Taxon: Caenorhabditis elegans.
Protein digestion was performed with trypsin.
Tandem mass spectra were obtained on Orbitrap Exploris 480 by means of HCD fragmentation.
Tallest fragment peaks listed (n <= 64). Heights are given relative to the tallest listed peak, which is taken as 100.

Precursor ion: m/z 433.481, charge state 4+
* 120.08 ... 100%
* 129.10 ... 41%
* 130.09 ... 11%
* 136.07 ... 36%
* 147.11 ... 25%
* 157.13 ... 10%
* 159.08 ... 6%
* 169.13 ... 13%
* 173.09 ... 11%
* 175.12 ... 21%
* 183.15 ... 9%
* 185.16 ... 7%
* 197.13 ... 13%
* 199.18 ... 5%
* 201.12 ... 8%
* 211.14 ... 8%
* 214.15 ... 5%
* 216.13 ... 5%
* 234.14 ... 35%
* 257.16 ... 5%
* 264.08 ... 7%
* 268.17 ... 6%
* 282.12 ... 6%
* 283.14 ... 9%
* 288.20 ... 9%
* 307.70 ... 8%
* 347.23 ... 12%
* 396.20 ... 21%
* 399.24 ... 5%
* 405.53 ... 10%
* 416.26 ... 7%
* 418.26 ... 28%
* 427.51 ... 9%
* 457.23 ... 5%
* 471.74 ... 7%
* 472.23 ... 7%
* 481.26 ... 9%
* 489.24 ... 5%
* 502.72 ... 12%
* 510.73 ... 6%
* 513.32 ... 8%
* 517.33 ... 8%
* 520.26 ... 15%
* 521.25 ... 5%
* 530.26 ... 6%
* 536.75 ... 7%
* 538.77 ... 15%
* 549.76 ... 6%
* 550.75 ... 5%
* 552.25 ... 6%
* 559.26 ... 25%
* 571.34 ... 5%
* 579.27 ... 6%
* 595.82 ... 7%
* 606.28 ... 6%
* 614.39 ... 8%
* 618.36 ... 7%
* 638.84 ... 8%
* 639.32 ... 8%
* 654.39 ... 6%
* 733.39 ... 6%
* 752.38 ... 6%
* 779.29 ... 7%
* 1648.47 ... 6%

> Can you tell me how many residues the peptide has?
It contains 15 residues.

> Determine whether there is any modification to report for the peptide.
Yes, modified as follows: carbamidomethylation on C3.

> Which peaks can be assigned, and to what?
120.08  imm(F)
129.10  y1-H2O
130.09  y1-NH3
136.07  imm(Y)
147.11  y1
169.13  internal-PV-CO
183.15  internal-PL-CO
197.13  internal-PV
201.12  y4-NH3^2
211.14  internal-PL
216.13  y2-H2O
234.14  y2
268.17  internal-PVA
307.70  y6^2
347.23  y3
405.53  b10^3
418.26  y4
502.72  b8^2
517.33  y5
550.75  b9-NH3^2
559.26  b9^2
614.39  y6
779.29  b6

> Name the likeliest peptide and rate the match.
FGC[Carbamidomethyl]HNYKPLPVALSK
Probability correct: 99%
Runners-up: -

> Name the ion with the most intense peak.
The ion imm(F) gives the peak at m/z 120.08; it corresponds to the immonium ion of phenylalanine.

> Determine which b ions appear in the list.
b6, b8, b9 and b10.

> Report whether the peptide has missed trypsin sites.
Count: 0.

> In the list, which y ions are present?
y1, y2, y3, y4, y5 and y6.